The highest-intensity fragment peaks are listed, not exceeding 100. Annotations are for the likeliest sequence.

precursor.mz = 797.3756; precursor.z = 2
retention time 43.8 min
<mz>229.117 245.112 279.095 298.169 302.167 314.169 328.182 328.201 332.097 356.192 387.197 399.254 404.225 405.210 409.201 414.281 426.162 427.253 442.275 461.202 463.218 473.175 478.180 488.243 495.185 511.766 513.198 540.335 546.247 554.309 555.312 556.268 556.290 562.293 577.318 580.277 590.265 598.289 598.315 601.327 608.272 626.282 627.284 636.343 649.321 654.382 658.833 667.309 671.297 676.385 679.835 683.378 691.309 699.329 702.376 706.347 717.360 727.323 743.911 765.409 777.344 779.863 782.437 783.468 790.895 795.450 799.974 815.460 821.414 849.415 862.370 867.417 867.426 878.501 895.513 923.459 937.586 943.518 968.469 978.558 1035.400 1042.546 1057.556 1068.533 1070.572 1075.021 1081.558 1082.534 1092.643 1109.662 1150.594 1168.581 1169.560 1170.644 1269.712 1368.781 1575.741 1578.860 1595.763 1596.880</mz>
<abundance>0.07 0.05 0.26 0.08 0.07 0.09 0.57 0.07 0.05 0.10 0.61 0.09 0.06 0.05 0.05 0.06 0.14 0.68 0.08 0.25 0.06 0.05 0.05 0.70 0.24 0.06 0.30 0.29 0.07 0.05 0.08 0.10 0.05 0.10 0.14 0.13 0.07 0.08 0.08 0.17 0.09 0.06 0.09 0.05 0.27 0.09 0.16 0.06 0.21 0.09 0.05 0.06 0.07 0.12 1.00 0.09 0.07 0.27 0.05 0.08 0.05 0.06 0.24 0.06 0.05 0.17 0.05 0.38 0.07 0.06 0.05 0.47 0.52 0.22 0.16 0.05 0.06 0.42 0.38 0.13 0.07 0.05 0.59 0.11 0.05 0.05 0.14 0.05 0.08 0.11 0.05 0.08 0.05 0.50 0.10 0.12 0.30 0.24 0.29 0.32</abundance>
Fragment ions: {"y5": 556.268, "y6 +D": 671.297, "y8 +PV": 867.417, "y9 +T": 968.469, "y10 +L": 1081.558, "y11 +S": 1168.581, "b2 +YD": 279.095, "b3 +F": 426.162, "b4 +S": 513.198, "b5 +L": 626.282, "b6 +T": 727.323, "b8 +PV": 923.459, "y8-18": 849.415, "y11-18": 1150.594, "y12-18^2": 649.321, "b4-18": 495.185, "b5-18": 608.272, "a5": 598.289, "a6": 699.329}
Peptide: YDFSLTPVDHLSAE
Confidence in the match: near certain
Modified residues: none
Elemental formula: C72H104N16O25
Bond coverage: 7 of 13
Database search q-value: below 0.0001
Source protein: Anhydro-N-acetylmuramic acid kinase (anmK, Q9A757)
Position in protein: 252-265
Protein's organism: Caulobacter vibrioides
Observed mass: 1592.737 Da
Cleavage: one end was not made by the enzyme

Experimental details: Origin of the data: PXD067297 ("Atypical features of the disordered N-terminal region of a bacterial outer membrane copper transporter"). The material is from Caulobacter vibrioides NA1000. Recorded for this sample: strain: NA1000; medium: PYE. Proteolysis was carried out with trypsin. Data were collected on timsTOF Pro.